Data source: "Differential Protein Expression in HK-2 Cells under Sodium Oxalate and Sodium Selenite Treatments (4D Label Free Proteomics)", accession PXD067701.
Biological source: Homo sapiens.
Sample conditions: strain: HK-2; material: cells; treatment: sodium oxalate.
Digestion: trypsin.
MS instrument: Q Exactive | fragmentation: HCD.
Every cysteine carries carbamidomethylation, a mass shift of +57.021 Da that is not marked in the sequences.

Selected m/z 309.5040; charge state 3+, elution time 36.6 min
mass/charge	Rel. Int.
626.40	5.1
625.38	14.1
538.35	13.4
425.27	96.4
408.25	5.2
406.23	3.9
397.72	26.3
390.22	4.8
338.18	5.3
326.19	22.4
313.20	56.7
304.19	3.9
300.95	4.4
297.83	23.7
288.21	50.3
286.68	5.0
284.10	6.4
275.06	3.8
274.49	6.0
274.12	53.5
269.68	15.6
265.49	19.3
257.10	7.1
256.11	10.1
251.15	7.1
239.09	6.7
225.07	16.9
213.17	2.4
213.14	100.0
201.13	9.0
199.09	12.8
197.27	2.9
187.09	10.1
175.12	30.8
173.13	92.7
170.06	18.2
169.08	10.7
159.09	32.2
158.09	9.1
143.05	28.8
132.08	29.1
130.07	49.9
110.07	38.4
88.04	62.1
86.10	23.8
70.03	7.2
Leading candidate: DWSIHLR
Conf.: confident
Alternative assignments: none
Modifications: none
Molecular formula: C42H63N13O11
Cleavages seen: 6 of 6
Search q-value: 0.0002
Source protein: Neutral alpha-glucosidase AB (GANAB, Q14697)
Location: 938-944
Species: Homo sapiens
Precursor neutral mass: 925.490 Da
Peptide ends: one end was not made by the enzyme
Order taken from the database: none
Interpreted peaks: 86.10 = imm. L/I | 88.04 = a1 | 110.07 = imm. H | 159.09 = imm. W | 173.13 = int(SI-CO) | 175.12 = y1 | 201.13 = int(SI) | 213.14 = y3²⁺ | 251.15 = int(IH) | 269.68 = y4²⁺ | 274.12 = a2 | 284.10 = b2-H2O | 288.21 = y2 | 304.19 = y5-H2O²⁺ | 313.20 = y5²⁺ | 338.18 = int(SIH) | 397.72 = y6-NH3²⁺ | 406.23 = y6²⁺ | 425.27 = y3 | 538.35 = y4 | 625.38 = y5